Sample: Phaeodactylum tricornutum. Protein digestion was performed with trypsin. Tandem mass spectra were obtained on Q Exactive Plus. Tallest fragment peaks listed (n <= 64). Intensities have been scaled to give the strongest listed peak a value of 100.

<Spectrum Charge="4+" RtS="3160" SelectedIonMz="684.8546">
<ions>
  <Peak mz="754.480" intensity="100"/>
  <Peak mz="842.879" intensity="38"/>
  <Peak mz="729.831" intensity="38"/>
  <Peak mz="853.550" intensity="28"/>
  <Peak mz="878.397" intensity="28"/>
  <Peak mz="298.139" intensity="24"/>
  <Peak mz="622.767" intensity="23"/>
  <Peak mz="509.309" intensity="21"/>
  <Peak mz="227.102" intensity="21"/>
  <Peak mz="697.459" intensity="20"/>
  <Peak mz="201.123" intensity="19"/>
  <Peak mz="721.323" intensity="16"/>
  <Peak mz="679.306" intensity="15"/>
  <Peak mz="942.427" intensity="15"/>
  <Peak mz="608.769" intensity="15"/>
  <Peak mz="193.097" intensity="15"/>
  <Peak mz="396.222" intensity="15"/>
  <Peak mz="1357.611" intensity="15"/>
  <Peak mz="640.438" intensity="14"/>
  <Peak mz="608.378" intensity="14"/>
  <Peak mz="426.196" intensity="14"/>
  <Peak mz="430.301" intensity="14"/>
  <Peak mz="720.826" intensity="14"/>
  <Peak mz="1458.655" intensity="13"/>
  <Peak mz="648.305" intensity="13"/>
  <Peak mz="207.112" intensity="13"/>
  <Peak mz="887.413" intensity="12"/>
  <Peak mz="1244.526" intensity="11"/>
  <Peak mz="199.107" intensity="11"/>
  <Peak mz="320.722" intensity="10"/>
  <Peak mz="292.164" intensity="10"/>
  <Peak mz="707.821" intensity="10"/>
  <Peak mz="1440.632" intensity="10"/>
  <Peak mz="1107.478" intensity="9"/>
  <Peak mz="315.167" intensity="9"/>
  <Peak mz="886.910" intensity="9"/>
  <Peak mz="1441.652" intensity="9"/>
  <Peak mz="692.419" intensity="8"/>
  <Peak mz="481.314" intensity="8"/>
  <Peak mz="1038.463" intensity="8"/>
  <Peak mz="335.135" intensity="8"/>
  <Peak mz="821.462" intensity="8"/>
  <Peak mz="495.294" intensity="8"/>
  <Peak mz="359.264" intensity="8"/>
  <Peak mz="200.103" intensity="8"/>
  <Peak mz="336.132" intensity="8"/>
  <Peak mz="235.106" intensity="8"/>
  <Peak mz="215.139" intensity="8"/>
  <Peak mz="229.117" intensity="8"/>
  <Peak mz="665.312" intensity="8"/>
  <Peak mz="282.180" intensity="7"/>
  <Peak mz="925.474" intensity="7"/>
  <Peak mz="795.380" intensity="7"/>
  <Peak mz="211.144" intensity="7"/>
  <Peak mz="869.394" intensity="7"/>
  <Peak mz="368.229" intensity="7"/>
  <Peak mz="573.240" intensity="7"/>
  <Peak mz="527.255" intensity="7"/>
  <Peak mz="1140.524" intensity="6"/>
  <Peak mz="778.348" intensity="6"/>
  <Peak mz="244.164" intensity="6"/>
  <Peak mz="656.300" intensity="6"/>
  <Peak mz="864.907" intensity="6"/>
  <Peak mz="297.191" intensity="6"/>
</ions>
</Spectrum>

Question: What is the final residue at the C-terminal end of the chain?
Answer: Lysine [K].

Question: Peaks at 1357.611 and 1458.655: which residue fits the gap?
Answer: Observed 101.044, residue mass 101.048, matched to threonine (T).

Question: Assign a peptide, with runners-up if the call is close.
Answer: FSGGSHGFC(cam)IGHITPEAQVGGPIALVK 0.99

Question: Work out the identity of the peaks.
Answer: 199.107 int TP; 200.103 int AQ; 207.112 a2; 211.144 int PI; 215.139 int IT; 227.102 int PE; 235.106 b2; 282.180 int PIA; 298.139 int PEA; 320.722 y6 2+; 359.264 y3; 426.196 int PEAQ; 430.301 y4; 573.240 b6; 622.767 b12 2+; 640.438 y6; 679.306 b13 2+; 697.459 y7; 720.826 b14-H2O 2+; 721.323 b14-H2O 2+ isotope; 729.831 b14 2+; 754.480 y8; 842.879 b16 2+; 853.550 y9; 869.394 b17-H2O 2+; 878.397 b17 2+; 942.427 b18 2+; 1244.526 b12; 1357.611 b13; 1458.655 b14

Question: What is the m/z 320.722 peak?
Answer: The ion at m/z 320.722 is y6 2+, corresponding to the last 6 residues (PIALVK), charge 2+.